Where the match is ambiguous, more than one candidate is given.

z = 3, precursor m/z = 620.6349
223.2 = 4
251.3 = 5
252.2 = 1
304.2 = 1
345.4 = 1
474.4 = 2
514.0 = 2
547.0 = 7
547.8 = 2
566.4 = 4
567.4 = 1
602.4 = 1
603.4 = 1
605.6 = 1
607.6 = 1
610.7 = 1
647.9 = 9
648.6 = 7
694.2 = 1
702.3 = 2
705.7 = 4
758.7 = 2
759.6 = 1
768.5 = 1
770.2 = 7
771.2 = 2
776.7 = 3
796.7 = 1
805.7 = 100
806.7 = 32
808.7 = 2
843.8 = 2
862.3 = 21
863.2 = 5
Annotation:
y8^2+ 547.0
y10^2+ 647.9
y11^2+ 705.7
y12^2+ 770.2
y13^2+ 805.7
y14^2+ 862.3
b2 251.3
b5 566.4
b12^2+ 758.7
a2 223.2
b5 isotope 567.4
Ranking:
  HIAEDSDRK(ac)YEEVAR - 0.85
Modifications: acetylation on K9
Calculated monoisotopic mass: 1858.8810 Da
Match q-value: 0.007
From protein: Tropomyosin beta chain (TPM2, P07951)
Residues: 153-167
Neutral mass: 1858.883 Da
Order not shown by the fragments: S6-D7, R8-E12, V13-R15

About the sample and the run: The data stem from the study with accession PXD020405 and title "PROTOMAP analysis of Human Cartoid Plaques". The sample analysed here came from Homo sapiens. Recorded for this sample: material: carotid atherosclerotic plaque tissue; clinical group: carotid atherosclerosis; method: SDS-PAGE in-gel tryptic digest, label-free LC-MS/MS; fraction: gel band 14. Cleaved with trypsin. Tandem mass spectra were obtained by CID. Low-resolution MS/MS; allow 0.5 m/z on fragment masses.